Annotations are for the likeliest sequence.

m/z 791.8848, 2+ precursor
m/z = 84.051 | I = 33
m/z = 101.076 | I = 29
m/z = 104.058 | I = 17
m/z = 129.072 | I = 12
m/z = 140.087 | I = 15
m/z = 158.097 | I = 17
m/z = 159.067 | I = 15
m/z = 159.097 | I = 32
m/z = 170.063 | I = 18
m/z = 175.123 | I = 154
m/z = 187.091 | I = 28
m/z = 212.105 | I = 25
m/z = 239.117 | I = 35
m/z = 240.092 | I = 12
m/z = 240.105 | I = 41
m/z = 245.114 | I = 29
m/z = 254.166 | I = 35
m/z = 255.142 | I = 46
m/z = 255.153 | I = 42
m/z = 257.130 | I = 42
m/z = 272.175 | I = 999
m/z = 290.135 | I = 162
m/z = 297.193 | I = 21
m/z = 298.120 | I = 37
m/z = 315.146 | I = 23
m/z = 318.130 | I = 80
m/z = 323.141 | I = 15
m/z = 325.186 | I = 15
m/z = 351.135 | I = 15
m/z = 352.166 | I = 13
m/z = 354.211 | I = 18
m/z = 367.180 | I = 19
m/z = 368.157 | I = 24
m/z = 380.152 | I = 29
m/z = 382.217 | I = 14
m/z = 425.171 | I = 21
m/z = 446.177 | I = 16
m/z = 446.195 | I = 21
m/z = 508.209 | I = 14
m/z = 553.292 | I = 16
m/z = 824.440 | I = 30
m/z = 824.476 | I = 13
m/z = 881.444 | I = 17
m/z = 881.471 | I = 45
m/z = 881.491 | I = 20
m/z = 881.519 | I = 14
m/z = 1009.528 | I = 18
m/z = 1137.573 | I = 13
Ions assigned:
175.123,y1
272.175,y2
824.476,y8
881.491,y9
1009.528,y10
1137.573,y11
318.130,b2
446.177,b3
158.097,y1-NH3
254.166,y2-H2O
255.142,y2-NH3
104.058,a1
290.135,a2
212.105,internal GPG
257.130,internal QQ
315.146,internal WQ
325.186,internal PGGI
Matches: {"MWQQQGPGGIIDPR": "99%"}
Mass error: -10.8 ppm; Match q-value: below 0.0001; Precursor neutral mass: 1581.755 Da; Stretches of unproven order: M1-W2, P7-D12

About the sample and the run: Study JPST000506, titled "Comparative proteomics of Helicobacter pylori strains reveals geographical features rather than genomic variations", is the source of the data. Conditions of this sample: organism: Helicobacter pylori. Digestion of the proteins employed trypsin.